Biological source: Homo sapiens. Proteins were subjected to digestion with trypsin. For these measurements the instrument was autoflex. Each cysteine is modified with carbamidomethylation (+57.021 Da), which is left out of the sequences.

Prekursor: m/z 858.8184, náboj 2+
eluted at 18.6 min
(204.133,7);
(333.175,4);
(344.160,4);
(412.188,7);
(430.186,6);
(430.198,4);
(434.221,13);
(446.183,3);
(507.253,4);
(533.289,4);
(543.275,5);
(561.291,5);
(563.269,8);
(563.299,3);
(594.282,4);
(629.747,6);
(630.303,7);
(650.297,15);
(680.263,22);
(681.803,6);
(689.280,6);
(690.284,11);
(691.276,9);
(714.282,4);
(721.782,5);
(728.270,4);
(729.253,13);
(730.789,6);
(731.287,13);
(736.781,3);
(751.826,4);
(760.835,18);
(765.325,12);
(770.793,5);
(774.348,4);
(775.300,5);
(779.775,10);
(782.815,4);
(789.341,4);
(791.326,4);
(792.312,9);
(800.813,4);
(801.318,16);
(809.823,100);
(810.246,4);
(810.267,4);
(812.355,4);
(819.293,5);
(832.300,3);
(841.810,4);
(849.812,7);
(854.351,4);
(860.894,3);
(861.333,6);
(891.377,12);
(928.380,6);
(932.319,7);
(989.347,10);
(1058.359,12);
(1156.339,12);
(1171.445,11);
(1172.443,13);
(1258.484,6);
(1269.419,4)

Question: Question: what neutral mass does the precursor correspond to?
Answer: Subtract 1.00728 from the m/z and multiply the result by 2: 1715.622 Da.

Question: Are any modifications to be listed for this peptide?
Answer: Yes. To be listed: phosphorylation on S7 and phosphorylation on S9.

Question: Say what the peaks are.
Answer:
204.13  y2+ +GK
333.18  y3+ +E
434.22  y4+ +T
563.27  y5+ +E
650.30  y6+ +S
765.33  y7+ +D
932.32  y8+ +S(ph)
989.35  y9+ +G
1156.34  y10+ +S(ph)
1269.42  y11+ +L
729.25  y13++ +TS
779.78  y14++ +T
561.29  b6+
891.38  y9-H3PO4+
446.18  y9-H3PO4++
1058.36  y10-H3PO4+
1171.45  y11-H3PO4+
1258.48  y12-H3PO4+
629.75  y12-H3PO4++
680.26  y13-H3PO4++
730.79  y14-H3PO4++
430.20  b5-H2O+
543.28  b6-H2O+
630.30  b7-H3PO4+
533.29  a6+
809.82  parent-H3PO4++
849.81  parent-H2O++
1172.44  y11-H3PO4+ isotope

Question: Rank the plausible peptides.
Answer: ASTTSLS(ph)GS(ph)DSETEGK (secure)